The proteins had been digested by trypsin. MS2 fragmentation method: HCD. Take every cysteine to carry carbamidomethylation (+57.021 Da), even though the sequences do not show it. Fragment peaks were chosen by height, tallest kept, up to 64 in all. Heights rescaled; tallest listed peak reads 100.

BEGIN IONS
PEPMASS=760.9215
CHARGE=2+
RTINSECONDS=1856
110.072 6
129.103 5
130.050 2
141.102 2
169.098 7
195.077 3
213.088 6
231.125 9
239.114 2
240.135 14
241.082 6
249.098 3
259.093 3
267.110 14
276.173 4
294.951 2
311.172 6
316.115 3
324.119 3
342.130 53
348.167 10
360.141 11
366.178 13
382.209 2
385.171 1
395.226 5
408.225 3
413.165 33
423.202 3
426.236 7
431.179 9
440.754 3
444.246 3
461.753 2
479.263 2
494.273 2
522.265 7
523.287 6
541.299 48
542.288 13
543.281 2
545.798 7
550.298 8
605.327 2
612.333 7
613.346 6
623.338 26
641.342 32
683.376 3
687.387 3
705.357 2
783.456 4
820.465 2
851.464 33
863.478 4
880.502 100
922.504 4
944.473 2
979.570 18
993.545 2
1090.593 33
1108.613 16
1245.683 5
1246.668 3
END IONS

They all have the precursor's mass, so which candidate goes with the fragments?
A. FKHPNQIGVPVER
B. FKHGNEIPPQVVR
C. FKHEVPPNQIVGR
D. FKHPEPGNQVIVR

C: FKHEVPPNQIVGR. A count of matched b and y ions gives 7 for A, 5 for B, 10 for C and 5 for D.

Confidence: firm, 99%
Assigned peaks: 880.502 y8; 1090.593 y10-H2O; 641.342 b5; 623.338 y11²⁺; 979.570 y9; 1108.613 y10; 267.110 int(HE); 366.178 int(HEV); 348.167 int(HEV-H2O); 550.298 int(PPNQI); 110.072 Imm-H; 613.346 a5; 1245.683 y11; 276.173 b2; 783.456 y7; 863.478 y8-NH3; 408.225 int(VPPN); 440.754 y8²⁺; 687.387 y12²⁺; 249.098 int(HE-H2O); 494.273 int(KHEV); 239.114 int(HE-CO)